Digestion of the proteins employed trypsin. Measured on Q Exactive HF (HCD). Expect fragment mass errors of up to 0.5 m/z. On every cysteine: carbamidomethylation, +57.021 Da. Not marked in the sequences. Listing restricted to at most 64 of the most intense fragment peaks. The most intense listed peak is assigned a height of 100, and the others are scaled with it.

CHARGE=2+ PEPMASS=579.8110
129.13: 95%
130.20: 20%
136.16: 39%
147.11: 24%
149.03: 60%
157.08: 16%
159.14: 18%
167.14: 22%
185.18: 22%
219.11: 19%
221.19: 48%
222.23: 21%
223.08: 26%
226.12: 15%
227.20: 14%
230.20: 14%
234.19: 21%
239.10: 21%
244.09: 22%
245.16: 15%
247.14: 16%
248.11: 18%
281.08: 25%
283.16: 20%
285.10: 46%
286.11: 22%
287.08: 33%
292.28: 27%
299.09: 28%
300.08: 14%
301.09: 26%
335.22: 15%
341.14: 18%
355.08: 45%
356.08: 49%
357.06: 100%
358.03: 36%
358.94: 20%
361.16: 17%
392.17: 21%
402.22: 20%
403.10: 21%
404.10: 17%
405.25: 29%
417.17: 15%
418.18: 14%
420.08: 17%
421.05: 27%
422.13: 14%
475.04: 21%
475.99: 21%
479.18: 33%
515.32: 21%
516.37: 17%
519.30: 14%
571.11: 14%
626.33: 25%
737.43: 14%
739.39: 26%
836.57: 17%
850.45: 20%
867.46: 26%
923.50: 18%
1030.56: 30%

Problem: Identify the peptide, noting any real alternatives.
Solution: KYQIFSGTSK
Certainty: 0.99
Competing matches: n/a

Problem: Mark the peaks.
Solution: 147.11 y1; 234.19 y2; 335.22 y3; 392.17 y4; 479.18 y5; 626.33 y6; 739.39 y7; 867.46 y8; 1030.56 y9; 292.28 b2; 129.13 y1-H2O; 850.45 y8-NH3; 402.22 b3-H2O; 515.32 b4-H2O; 571.11 precursor-H2O^2; 136.16 immonium Y

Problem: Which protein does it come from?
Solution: N-myc-interactor (NMI, Q13287), residues 245 to 254.

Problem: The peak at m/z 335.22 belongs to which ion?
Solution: m/z: 335.22 | Ion: y3 | Description: the last 3 residues (TSK), charge 1+